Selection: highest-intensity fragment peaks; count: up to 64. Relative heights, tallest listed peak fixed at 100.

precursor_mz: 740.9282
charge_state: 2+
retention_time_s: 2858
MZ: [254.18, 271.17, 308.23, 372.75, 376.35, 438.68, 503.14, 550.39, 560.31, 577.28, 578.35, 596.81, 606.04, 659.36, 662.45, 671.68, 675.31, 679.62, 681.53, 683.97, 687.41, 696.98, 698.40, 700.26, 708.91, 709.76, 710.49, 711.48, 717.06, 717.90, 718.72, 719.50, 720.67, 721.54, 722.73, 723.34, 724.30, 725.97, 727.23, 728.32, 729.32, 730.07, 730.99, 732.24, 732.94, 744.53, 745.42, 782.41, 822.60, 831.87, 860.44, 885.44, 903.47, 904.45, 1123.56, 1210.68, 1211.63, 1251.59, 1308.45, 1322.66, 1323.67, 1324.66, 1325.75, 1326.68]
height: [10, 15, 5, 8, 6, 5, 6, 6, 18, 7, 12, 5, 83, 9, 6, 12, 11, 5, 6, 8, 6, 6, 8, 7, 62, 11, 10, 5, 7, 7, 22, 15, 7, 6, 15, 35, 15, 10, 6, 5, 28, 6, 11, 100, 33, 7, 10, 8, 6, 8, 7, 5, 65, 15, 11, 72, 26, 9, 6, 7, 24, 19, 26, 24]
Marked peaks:
m/z 376.35: y1
m/z 577.28: y3
m/z 903.47: y7
m/z 1210.68: y10
m/z 606.04: y10^2+
m/z 683.97: y11^2+
m/z 271.17: b2
m/z 578.35: b5
m/z 675.31: b6
m/z 885.44: y7-H2O
m/z 596.81: y10-H2O^2+
m/z 254.18: b2-NH3
m/z 729.32: b7-NH3
m/z 550.39: a5
m/z 560.31: b5-H2O or y3-NH3
m/z 732.24: precursor-H2O^2+
m/z 1211.63: y10 isotope
Assignment: NRPPLPAGTNSK(tmt)
Chance of being right: 99%
Modifications: a TMT 6/10/11-plex tag on K12; Chemical formula: C61[13C]4H110N19[15N]O19; Precursor mass error: +3.9 ppm; Intensity explained: 46%; Measured neutral mass: 1479.842 Da; Order not shown by the fragments: P3-L5, A7-T9, N10-S11

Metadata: Sample species: Homo sapiens. Experimental condition: strain: OCI-AML3; material: cells. Proteolytic enzyme: trypsin. Fragmentation by CID. Fragment m/z values are accurate only to about 0.5.